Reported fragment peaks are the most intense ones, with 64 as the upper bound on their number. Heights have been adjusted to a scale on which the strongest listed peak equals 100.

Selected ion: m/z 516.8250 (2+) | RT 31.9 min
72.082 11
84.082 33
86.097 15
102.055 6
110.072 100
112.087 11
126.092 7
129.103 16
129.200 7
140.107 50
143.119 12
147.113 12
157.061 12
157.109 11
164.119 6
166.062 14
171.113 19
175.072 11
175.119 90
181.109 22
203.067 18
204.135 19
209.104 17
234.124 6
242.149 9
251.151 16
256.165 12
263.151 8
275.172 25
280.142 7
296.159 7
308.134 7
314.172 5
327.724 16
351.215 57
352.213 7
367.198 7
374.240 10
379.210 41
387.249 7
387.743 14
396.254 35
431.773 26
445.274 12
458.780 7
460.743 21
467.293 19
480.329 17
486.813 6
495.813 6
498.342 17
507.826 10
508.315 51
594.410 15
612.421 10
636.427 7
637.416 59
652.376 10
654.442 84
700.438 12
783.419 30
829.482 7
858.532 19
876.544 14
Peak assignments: 175.119 = y1 +R | 654.442 = y5 | 327.724 = y5++ | 396.254 = y6++ +H | 431.773 = y7++ +A | 467.293 = y8++ +A | 171.113 = b2 +VA | 242.149 = b3 +A | 379.210 = b4 +H | 858.532 = b8 | 157.109 = y1-H2O | 637.416 = y5-NH3 | 387.743 = y6-NH3++ | 458.780 = y8-NH3++ | 143.119 = a2 | 351.215 = a4 | 508.315 = prec-NH3++ | 181.109 = int AH-CO | 209.104 = int AH | 280.142 = int AAH | 480.329 = int PILR | 72.082 = immonium V | 86.097 = immonium L/I | 110.072 = immonium H | 112.087 = immonium R-NH3
Best candidate: VAAHPILRR
P(correct): 99%
PTMs: none
Molecular formula: C46H81N17O10
Monoisotopic mass: 1031.6352 Da
Share of listed intensity explained: 60%
Residues whose order the peaks leave open: P5-R8

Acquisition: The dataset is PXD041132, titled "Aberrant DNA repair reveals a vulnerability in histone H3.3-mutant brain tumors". Sample from Homo sapiens. Protein cleavage by trypsin. Recorded with HCD fragmentation (instrument: Q Exactive HF).